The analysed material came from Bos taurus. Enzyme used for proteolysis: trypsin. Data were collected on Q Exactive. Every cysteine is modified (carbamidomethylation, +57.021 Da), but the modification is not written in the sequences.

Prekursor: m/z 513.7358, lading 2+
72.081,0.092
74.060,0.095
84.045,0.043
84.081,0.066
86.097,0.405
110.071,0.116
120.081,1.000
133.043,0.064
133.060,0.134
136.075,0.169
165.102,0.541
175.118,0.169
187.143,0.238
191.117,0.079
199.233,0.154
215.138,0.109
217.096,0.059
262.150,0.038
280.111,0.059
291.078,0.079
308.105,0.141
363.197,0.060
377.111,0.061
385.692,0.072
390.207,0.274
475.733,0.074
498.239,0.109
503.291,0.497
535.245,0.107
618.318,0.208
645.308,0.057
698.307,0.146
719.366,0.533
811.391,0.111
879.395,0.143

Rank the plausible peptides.
1. FCTDLGASR, very high

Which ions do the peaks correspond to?
175.118 -> y1 +R | 262.150 -> y2 +S | 390.207 -> y4 +GA | 503.291 -> y5 +L | 618.318 -> y6 +D | 719.366 -> y7 +T | 879.395 -> y8 +C | 308.105 -> b2 +FC | 280.111 -> a2 | 377.111 -> internal-CTD | 74.060 -> imm T | 86.097 -> imm L/I | 120.081 -> imm F | 133.043 -> imm C(cam)

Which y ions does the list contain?
y1, y2, y4, y5, y6, y7 and y8.

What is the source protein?
Lymphocyte antigen 9 (LY9, A0A3Q1MKN9), residues 239 to 247.